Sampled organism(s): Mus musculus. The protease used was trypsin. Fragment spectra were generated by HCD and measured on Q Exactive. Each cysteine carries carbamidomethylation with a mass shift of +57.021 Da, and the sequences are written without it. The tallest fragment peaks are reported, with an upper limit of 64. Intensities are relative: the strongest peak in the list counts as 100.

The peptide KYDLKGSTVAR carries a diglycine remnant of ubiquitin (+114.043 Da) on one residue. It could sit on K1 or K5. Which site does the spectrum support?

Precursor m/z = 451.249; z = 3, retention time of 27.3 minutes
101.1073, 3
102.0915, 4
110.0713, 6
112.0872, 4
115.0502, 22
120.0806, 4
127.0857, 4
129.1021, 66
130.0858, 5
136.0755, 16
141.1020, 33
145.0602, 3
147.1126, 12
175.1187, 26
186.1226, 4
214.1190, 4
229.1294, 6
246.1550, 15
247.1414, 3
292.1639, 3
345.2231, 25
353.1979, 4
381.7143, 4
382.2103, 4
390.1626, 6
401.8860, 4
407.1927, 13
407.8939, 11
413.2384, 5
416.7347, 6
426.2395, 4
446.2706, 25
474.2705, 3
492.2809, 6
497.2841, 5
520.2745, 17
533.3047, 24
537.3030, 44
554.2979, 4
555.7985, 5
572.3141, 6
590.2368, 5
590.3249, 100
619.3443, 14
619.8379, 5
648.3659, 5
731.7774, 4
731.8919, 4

Placement on K5 fits b3 at 407.1927, y7^2 at 416.7347 and b4 at 520.2745; placement on K1 does not. site: K5 | peptide: KYDLK(+114.04)GSTVAR.

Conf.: 0.99
Peak identities:
y1: 175.12
y2: 246.16
y3: 345.22
y4: 446.27
y5: 533.30
y6: 590.32
y7^2: 416.73
b2: 292.16
b3: 407.19
b4: 520.27
b5^2: 381.71
y2-17: 229.13
y6-18: 572.31
b3-17: 390.16
a1: 101.11
a4: 492.28
int GS: 145.06
imm. R-17: 112.09
imm. Y: 136.08